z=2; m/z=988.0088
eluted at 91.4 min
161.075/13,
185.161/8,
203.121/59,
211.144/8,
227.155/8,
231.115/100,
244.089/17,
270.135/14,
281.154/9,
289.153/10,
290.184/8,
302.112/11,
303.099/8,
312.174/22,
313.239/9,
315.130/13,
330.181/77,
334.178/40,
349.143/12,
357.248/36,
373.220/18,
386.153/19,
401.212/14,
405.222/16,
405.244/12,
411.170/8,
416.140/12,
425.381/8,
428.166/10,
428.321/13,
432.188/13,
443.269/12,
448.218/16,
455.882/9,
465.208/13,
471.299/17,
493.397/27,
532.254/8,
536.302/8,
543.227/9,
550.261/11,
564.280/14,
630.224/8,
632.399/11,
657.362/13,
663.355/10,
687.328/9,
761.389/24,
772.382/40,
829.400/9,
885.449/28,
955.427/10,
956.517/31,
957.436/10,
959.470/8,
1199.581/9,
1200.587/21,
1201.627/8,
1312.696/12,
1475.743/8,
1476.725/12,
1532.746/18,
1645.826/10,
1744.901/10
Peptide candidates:
  MVVLGYINEAIDEGNPLK (firm, 99%)
Mods: none; Molecular formula: C88H143N21O28S; Monoisotopic mass: 1974.0132 Da; Mass error: -5.1 ppm; Neutral mass: 1974.003 Da
Marked peaks: 203.12 [a2]; 211.14 [int. PL]; 231.12 [b2]; 312.17 [b3-H2O]; 315.13 [int. NEA]; 330.18 [b3]; 334.18 [int. LGY]; 357.25 [y3]; 416.14 [int. DEGN]; 443.27 [b4]; 448.22 [int. GYIN]; 471.30 [y4]; 657.36 [y6]; 663.36 [b6]; 772.38 [y7]; 956.52 [y9]; 1199.58 [y11]; 1312.70 [y12]; 1475.74 [y13]; 1532.75 [y14]; 1645.83 [y15]; 1744.90 [y16]

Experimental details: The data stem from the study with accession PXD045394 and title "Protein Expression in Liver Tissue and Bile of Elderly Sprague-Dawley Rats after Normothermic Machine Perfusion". The sample comes from Rattus norvegicus. The sample: strain: Sprague-Dawley; material: liver tissue. Cleaved with trypsin. Data were collected on impact II.